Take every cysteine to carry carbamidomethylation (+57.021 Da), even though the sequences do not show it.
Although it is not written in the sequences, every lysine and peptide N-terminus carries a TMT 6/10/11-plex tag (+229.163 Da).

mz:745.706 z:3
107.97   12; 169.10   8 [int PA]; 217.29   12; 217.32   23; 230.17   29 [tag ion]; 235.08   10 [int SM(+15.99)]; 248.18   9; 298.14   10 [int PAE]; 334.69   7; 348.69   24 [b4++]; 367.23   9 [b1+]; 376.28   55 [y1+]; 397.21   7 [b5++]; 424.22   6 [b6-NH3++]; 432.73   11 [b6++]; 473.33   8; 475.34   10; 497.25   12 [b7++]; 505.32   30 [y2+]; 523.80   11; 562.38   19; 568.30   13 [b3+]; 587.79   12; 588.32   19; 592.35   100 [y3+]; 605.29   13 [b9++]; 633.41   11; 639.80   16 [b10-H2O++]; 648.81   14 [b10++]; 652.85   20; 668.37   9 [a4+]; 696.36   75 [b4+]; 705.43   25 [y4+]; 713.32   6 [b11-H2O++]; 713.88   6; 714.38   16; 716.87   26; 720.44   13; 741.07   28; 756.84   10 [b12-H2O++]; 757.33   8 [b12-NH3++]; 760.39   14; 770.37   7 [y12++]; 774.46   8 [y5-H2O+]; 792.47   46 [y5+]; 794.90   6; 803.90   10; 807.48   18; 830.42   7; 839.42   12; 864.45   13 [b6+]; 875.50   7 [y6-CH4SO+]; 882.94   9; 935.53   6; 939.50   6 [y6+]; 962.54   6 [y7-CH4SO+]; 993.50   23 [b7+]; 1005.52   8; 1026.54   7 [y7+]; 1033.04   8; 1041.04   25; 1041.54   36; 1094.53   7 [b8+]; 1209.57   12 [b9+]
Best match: HSNQPAETDSM(+15.99)SLSEK
Est. probability: 0.99
Calculated mass: 2234.0891 Da | Cleavages seen: 14 of 15 | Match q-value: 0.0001 | Precursor neutral mass: 2234.096 Da | Order not shown by the fragments: S2-N3

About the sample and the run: Source species: Rattus norvegicus. Sample conditions: material: adenohypophysis; multiplexed conditions: negative control and GnRH (gonadorelin) treated. enzyme=trypsin. Spectra from Q Exactive HF, fragmentation method HCD.